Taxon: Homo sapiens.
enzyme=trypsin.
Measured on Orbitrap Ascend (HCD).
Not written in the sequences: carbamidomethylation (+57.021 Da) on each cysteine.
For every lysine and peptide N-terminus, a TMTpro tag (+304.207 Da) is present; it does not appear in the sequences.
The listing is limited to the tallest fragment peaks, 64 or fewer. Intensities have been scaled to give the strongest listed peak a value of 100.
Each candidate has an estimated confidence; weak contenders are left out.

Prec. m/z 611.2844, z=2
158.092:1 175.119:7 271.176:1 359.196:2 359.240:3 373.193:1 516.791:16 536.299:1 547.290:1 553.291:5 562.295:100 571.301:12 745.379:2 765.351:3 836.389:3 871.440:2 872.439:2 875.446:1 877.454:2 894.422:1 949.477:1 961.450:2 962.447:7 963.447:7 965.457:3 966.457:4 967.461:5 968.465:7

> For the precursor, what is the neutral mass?
1220.554 Da, from (m/z − 1.00728) × 2.

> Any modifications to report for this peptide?
Yes. What should be reported: phosphorylation on S5.

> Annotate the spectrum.
158.092 y1-NH3; 175.119 y1; 271.176 y2-NH3; 359.240 y3; 536.299 b3; 562.295 precursor-H3PO4++; 765.351 b5-H3PO4; 836.389 b6-H3PO4; 949.477 b7-H3PO4

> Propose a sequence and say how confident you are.
- SGSCS[+79.9663]AIR, 95%

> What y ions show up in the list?
y1 and y3.

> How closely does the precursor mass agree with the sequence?
A theoretical m/z of 611.2845 puts the error at -0.2 ppm.